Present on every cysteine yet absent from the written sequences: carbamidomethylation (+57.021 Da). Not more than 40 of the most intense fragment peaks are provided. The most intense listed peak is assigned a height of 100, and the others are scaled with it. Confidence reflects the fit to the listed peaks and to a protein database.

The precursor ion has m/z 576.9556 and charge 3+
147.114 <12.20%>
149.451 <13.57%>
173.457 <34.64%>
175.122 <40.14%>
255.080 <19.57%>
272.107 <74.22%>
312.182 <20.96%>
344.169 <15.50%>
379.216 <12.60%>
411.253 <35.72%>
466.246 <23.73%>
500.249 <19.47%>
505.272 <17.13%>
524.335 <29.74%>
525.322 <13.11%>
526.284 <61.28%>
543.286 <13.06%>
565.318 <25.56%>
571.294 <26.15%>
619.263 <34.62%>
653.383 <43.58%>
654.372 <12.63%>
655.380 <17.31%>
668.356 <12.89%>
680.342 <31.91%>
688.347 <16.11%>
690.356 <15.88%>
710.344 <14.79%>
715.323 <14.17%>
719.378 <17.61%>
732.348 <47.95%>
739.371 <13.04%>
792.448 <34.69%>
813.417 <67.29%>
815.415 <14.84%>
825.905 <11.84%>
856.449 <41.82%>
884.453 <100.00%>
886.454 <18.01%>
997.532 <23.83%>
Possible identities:
  M[Oxidation]KNDNLLACEIVHR (near certain, 99%)
Mods: oxidation on M1 | Matched intensity: 43% | Cleavages seen: 9 of 13 | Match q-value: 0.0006 | Taxon: Fusobacterium nucleatum
Peaks accounted for: {"884.453": "y7", "813.417": "y6", "732.348": "b6", "653.383": "y5", "175.122": "y1", "411.253": "y3", "619.263": "b5", "524.335": "y4", "571.294": "prec-NH3+++", "997.532": "y8", "312.182": "y2", "715.323": "b6-NH3"}

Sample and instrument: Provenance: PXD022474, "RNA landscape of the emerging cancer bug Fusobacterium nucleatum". The sample was taken from Fusobacterium nucleatum subsp. nucleatum ATCC 23726. Sample conditions: strain: ATCC 23726. Cleavage enzyme: trypsin. Acquisition: HCD on Orbitrap Fusion.